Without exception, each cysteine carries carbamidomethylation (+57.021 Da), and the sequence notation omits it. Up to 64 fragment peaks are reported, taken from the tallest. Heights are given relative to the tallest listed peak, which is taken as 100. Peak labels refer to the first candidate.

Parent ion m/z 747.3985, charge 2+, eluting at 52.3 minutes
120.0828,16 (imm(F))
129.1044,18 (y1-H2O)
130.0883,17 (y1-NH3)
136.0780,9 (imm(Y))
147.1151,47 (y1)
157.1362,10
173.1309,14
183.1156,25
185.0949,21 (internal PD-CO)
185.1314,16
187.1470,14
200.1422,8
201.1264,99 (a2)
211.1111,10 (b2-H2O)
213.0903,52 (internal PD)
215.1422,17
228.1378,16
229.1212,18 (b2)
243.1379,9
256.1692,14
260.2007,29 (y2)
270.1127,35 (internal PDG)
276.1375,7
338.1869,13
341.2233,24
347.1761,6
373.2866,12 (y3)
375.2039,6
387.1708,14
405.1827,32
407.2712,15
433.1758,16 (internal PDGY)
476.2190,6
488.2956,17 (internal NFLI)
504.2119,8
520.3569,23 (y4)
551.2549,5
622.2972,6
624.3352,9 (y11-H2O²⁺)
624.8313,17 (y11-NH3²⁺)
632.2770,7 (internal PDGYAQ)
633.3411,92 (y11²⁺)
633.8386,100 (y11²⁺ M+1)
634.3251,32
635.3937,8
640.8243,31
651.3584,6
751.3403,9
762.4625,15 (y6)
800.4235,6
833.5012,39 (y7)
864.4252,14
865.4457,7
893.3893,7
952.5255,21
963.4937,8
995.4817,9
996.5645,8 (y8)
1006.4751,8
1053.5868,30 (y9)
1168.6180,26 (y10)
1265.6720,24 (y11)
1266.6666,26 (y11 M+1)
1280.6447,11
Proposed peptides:
* EVPDGYAQNFLIK | 99%
Mods: none | Chemical formula: C69H104N16O21 | Monoisotopic mass: 1492.7562 Da | Backbone bonds with an ion: 10 of 12 | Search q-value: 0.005 | Species: Brochothrix thermosphacta | Stretches of unproven order: E1-V2, Q8-N9

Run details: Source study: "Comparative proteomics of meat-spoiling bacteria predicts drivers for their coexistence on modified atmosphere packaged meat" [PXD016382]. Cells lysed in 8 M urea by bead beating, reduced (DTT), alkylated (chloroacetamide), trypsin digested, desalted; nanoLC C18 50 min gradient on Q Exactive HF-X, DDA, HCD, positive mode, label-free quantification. Recorded for this sample: material: bacterial cells; medium: meat simulation medium; time: exponential growth phase. The proteins underwent trypsin digestion. Fragment spectra were generated by HCD and measured on Q Exactive HF-X.